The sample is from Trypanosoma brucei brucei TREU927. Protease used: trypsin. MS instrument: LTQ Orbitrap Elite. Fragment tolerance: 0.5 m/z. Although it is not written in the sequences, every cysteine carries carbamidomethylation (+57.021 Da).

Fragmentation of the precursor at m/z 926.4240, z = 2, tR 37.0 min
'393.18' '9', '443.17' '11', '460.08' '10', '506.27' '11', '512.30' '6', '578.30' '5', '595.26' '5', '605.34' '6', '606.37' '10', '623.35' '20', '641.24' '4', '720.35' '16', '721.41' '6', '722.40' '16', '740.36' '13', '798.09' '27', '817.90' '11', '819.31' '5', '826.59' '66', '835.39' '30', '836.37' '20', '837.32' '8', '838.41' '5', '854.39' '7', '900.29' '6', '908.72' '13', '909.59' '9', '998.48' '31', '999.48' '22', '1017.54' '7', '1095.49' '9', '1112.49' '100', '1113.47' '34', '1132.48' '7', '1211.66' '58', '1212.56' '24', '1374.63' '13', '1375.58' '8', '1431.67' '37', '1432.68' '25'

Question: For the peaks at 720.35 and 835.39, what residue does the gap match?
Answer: Here the gap is 115.04, a match for aspartate (D) with its residue mass of 115.03.

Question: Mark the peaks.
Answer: 393.18 a4+ | 460.08 b5-H2O+ | 506.27 y5+ | 605.34 y6+ | 606.37 y11++ | 623.35 b6-H2O+ | 641.24 b6+ | 720.35 y7+ | 721.41 y7+ M+1 | 722.40 b7-H2O+ | 740.36 b7+ | 798.09 y14++ | 826.59 y15++ | 835.39 y8+ | 854.39 b8+ | 998.48 y9+ | 1017.54 b9+ | 1095.49 y10-NH3+ | 1112.49 y10+ | 1113.47 y10+ M+1 | 1132.48 b10+ | 1211.66 y11+ | 1212.56 y11+ M+1 | 1374.63 y12+ | 1375.58 y12+ M+1 | 1431.67 y13+ | 1432.68 y13+ M+1

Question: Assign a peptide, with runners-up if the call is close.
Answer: SLGYGYVNYDDVNSASK (prob. 99%)

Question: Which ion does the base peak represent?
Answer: m/z 1112.49 is identified as y10+, representing the last 10 residues (NYDDVNSASK), charge 1+.